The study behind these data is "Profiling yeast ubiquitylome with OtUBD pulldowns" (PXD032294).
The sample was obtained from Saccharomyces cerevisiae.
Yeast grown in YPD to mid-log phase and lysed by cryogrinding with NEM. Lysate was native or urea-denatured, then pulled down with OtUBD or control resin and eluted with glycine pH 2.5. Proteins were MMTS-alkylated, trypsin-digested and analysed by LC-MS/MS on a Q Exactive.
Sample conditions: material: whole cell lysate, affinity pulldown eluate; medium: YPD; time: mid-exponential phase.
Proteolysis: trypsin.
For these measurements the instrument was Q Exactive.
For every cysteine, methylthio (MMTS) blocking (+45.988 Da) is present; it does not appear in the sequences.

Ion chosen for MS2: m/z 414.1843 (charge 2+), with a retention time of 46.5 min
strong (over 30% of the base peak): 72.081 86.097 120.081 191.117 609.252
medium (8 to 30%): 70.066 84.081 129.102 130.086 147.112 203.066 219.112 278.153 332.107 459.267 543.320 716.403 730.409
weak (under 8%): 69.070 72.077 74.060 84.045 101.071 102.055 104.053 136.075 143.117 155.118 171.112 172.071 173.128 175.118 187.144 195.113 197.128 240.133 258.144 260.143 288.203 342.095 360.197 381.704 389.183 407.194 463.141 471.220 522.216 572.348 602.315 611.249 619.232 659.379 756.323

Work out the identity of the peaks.
mz,ion
147.112,y1
278.153,y2
407.194,y3
522.216,y4
609.252,y5
756.323,y6
219.112,b2
129.102,y1-H2O
130.086,y1-NH3
260.143,y2-H2O
389.183,y3-H2O
191.117,a2
203.066,internal SD
332.107,internal SDE
84.045,imm. E-H2O
84.081,imm. K-NH3
102.055,imm. E
104.053,imm. M
120.081,imm. F

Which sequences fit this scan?
AFSDEMK
Chance of being right: 0.99

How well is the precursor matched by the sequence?
The calculated m/z comes out at 414.1838, for an error of +1.1 ppm.